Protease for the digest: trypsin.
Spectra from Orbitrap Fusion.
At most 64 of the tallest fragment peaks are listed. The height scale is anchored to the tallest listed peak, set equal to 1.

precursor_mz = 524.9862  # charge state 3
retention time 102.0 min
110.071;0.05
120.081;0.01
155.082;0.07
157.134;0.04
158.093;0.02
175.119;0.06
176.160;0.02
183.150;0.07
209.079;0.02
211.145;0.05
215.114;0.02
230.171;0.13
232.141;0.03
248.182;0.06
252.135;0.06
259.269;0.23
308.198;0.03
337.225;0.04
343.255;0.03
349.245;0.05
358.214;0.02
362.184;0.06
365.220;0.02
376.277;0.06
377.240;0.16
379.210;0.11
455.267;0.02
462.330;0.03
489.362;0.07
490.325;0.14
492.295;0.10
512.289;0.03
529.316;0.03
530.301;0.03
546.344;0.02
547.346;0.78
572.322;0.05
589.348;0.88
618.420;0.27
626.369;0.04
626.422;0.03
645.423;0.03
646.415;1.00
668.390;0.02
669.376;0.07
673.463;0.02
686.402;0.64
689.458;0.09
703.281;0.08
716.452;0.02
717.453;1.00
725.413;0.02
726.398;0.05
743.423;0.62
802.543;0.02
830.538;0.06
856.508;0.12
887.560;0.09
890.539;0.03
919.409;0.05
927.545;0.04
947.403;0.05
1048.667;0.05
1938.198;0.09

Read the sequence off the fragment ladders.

The precursor ion at m/z 524.9862 carries charge 3+, so its neutral mass is 1571.937 Da.

Beginning at water plus a proton (19.018), read the y ions from the C-terminus:
y1 175.119: +156.101 = R
y2 232.141: +57.022 = G
y3 379.210: +147.069 = F
y4 492.295: +113.085 = L/I
y5 589.348: +97.053 = P
y6 686.402: +97.054 = P
y7 743.423: +57.021 = G
y8 856.508: +113.085 = L/I
y9 927.545: +71.037 = A
MH+ minus the last y ion: 645.40 = a gap of unknown composition

Starting from a proton (1.007), the b series reads from the N-terminus:
b1 377.240: +376.233 = F with the terminal +229.16
b2 490.325: +113.085 = L/I
b3 547.346: +57.021 = G
b4 646.415: +99.069 = V
b5 717.453: +71.038 = A
b6 830.538: +113.085 = L/I
b7 887.560: +57.022 = G

It matches [TMT6plex]-FLGVAIGPPIFGR, which is 1571.939 Da by calculation. The mass differences alone cannot distinguish L from I.

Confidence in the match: very high
Marked peaks:
* 175.119 = y1
* 232.141 = y2
* 379.210 = y3
* 492.295 = y4
* 589.348 = y5
* 686.402 = y6
* 743.423 = y7
* 856.508 = y8
* 927.545 = y9
* 377.240 = b1
* 490.325 = b2
* 547.346 = b3
* 646.415 = b4
* 717.453 = b5
* 830.538 = b6
* 887.560 = b7
* 158.093 = y1-NH3
* 215.114 = y2-NH3
* 362.184 = y3-NH3
* 572.322 = y5-NH3
* 669.376 = y6-NH3
* 726.398 = y7-NH3
* 349.245 = a1
* 462.330 = a2
* 618.420 = a4
* 689.458 = a5
* 802.543 = a6
* 155.082 = internal GP
* 183.150 = internal PI-CO
* 211.145 = internal PI
* 252.135 = internal GPP
* 308.198 = internal PPI
* 358.214 = internal PIF
* 365.220 = internal IGPP
* 455.267 = internal PPIF
* 512.289 = internal PPIFG
* 120.081 = F immonium
* 230.171 = tag ion